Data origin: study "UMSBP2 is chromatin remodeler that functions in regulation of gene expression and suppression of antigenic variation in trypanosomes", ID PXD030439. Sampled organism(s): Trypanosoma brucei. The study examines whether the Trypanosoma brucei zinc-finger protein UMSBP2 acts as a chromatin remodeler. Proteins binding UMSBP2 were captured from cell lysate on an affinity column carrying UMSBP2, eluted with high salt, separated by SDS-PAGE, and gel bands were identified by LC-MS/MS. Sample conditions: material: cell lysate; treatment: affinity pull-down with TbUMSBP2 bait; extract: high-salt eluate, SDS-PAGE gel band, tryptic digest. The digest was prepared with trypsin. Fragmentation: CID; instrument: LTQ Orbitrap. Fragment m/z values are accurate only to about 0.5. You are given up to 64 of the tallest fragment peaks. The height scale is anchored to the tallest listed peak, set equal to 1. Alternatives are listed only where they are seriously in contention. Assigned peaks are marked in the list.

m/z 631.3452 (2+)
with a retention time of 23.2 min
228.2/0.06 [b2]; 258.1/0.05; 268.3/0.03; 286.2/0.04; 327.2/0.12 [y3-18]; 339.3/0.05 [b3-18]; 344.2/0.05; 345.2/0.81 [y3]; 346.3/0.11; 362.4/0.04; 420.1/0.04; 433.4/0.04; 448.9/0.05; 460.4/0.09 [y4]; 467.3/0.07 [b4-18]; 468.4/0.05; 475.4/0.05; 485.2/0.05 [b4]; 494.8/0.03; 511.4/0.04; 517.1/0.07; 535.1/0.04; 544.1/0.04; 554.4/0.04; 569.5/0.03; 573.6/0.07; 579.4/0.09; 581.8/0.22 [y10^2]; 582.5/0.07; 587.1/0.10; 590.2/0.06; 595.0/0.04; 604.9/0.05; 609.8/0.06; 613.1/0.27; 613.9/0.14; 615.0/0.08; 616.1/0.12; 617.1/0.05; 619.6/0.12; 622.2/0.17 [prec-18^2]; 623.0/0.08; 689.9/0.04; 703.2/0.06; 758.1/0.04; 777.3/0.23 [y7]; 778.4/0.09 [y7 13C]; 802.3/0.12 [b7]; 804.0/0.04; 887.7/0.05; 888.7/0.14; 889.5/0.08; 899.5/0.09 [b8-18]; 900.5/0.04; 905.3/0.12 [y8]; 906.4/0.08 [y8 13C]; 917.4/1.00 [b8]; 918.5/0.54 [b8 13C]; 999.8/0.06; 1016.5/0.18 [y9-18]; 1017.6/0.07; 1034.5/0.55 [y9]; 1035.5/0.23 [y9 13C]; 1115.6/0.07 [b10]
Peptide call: VKEQFGLDPTK (0.99)
Mods: none
Molecular formula: C57H92N14O18
Cleavages seen: 7 of 10
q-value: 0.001
Protein's organism: Trypanosoma brucei
Precursor neutral mass: 1260.676 Da
Order not shown by the fragments: F5-L7, P9-T10